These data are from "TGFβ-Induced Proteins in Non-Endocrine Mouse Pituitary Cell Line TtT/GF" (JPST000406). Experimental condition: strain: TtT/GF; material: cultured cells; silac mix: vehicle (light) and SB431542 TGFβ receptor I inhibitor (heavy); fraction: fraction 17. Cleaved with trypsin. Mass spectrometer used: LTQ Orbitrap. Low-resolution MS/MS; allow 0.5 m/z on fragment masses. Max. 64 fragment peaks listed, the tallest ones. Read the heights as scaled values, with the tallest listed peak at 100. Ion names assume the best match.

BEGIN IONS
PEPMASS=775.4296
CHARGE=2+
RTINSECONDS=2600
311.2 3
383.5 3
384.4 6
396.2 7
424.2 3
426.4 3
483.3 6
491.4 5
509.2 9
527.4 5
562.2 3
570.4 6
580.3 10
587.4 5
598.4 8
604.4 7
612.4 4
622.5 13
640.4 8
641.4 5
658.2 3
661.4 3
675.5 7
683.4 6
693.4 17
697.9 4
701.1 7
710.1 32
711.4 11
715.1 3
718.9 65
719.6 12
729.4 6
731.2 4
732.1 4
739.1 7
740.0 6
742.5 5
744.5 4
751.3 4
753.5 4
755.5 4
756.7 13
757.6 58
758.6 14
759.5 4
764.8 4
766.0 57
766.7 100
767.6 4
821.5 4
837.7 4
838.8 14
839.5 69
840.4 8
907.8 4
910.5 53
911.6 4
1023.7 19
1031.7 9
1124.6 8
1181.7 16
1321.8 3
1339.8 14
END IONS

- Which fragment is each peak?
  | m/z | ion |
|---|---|
| 483.3 | y5 |
| 570.4 | y6 +S |
| 641.4 | y7 +A |
| 742.5 | y8 +T |
| 839.5 | y9 +P |
| 910.5 | y10 +A |
| 1023.7 | y11 +L |
| 1124.6 | y12 +T |
| 1181.7 | y13 +G |
| 1339.8 | y15 +GT |
| 718.9 | y16^2 +P |
| 640.4 | b7 |
| 711.4 | b8 +A |
| 821.5 | y9-H2O |
| 710.1 | y16-H2O^2 |
| 509.2 | b6-H2O |
| 622.5 | b7-H2O |
| 693.4 | b8-H2O |
| 612.4 | a7 |
| 766.7 | precursor-H2O^2 |
| 840.4 | y9+i |
| 911.6 | y10+i |

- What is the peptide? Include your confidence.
  IPGTGTLAPTASVSGSK[+6.0201]
Est. probability: 99%

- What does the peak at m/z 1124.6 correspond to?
  What appears at m/z 1124.6 is y12, namely the last 12 residues (TLAPTASVSGSK), charge 1+.

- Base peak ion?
  Peak at m/z 766.7, assigned precursor-H2O^2: the whole peptide after loss of water.

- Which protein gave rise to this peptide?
  Reticulon-2 (Rtn2, O70622), residues 451 to 467.

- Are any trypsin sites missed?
  None present.